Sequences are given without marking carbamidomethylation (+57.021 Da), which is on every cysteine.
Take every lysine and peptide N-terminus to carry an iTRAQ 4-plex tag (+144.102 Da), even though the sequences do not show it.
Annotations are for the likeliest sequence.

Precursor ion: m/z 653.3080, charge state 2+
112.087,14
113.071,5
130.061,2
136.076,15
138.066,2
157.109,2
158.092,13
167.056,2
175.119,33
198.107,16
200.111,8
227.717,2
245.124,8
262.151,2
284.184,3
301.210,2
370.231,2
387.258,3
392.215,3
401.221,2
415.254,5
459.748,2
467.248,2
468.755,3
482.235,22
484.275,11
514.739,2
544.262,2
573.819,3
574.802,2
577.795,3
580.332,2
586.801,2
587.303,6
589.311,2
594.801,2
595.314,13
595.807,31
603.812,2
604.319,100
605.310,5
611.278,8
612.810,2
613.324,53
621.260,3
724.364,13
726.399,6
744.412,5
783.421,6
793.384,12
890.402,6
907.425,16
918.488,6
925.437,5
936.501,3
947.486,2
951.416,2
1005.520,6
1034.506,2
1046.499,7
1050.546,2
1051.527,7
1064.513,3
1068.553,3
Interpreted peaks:
- 112.087: imm. R-NH3
- 136.076: imm. Y
- 157.109: y(1)-H2O
- 158.092: y(1)-NH3
- 175.119: y(1)
- 245.124: y(2)-NH3
- 262.151: y(2)
- 301.210: b(1)
- 387.258: a(2)
- 392.215: b(6)-H3PO4++
- 415.254: b(2)
- 482.235: y(4)
- 484.275: b(3)-H3PO4
- 604.319: precursor-H3PO4++
- 611.278: y(5)
- 724.364: y(6)
- 726.399: b(5)-H3PO4
- 783.421: b(6)-H3PO4
- 793.384: y(7)-H3PO4
- 907.425: y(8)-H3PO4
Match: RNS[+79.9663]LEGYSR (very high)
Modified residues: phosphorylation on S3
Monoisotopic mass: 1304.5996 Da
Error: +1.4 ppm
Bond coverage: 7 of 8
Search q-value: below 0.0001

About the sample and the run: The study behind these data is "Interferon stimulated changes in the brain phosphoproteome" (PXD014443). The sample was prepared from Mus musculus. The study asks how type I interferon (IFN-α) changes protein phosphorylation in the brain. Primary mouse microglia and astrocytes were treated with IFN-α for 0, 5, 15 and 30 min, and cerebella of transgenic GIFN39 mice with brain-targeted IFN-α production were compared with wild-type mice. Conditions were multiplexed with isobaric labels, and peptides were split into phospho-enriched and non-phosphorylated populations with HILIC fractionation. Experimental condition: material: primary astrocytes; extract: singly phosphorylated peptides; fraction: 2. The protease used was trypsin. Data were collected on Q Exactive.